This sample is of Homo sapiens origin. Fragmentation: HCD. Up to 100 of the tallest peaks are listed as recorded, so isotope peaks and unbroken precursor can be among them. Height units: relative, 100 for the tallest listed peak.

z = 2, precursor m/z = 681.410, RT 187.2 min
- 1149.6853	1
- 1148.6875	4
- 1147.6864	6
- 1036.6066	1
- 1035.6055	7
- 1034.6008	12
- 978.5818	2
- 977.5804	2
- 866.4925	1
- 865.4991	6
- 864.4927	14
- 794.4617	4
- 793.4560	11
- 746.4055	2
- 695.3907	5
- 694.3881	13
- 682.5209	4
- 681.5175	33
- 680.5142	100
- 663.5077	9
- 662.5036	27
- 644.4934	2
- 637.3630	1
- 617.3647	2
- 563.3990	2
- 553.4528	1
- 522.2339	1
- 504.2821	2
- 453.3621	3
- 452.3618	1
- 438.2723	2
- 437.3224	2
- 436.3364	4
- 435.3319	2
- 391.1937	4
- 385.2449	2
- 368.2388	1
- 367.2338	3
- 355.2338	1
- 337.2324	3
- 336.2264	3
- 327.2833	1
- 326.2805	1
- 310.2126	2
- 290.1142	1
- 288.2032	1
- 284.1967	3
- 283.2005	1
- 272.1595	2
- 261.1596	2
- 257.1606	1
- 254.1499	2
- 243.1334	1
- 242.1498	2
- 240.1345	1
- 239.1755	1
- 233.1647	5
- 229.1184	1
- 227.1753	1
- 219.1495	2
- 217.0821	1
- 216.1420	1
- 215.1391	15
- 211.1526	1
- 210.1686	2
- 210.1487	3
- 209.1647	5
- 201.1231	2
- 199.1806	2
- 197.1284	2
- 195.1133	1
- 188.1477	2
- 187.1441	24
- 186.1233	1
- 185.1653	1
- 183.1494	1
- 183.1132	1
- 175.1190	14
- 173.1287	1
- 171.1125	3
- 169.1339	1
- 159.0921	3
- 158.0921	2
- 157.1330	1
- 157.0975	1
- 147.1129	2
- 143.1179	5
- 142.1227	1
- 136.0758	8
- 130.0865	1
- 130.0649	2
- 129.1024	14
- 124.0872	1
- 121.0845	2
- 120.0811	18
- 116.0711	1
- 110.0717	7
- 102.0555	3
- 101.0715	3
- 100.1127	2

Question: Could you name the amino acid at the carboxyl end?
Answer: R, arginine.

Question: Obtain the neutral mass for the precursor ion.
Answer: 1360.805 Da. Working: subtract the proton mass 1.00728 from the m/z, then multiply by 2.

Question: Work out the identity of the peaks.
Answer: a2 at 187.1441 | b2 at 215.1391 | int(VG-CO) at 129.1024 | y1 at 175.1190 | y8 at 864.4927 | y6 at 694.3881 | y10 at 1034.6008 | y7 at 793.4560 | Y immonium at 136.0758 | y10 M+1 at 1035.6055 | y8 M+1 at 865.4991 | y11 at 1147.6864 | int(LG-CO) at 143.1179 | y6 M+1 at 695.3907 | y11 M+1 at 1148.6875 | y7 M+1 at 794.4617 | int(LLG) at 284.1967 | int(LG) at 171.1125 | b4-H2O at 367.2338 | int(GLA) at 242.1498 | y9 at 977.5804 | b2-H2O at 197.1284 | b4 at 385.2449 | b3-H2O at 310.2126 | y1-NH3 at 158.0921 | y9 M+1 at 978.5818 | a2 M+1 at 188.1477 | int(LL-CO) at 199.1806 | b2 M+1 at 216.1420 | int(LGLA) at 355.2338 | int(LL) at 227.1753 | y11 M+2 at 1149.6853 | int(VG) at 157.0975 | y2-NH3 at 257.1606 | y5 at 637.3630 | b4-H2O M+1 at 368.2388 | y10 M+2 at 1036.6066

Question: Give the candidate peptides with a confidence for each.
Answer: TLLGLAVGSYLVR [secure, 99%]

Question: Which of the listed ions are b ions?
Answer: b2 and b4.

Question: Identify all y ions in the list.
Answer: y1, y5, y6, y7, y8, y9, y10 and y11.

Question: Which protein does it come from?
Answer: NADH-cytochrome b5 reductase 1 (CYB5R1, Q9UHQ9), residues 19 to 31.

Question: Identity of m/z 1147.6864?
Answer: The signal at m/z 1147.6864 corresponds to y11, namely the last 11 residues (LGLAVGSYLVR), charge 1+.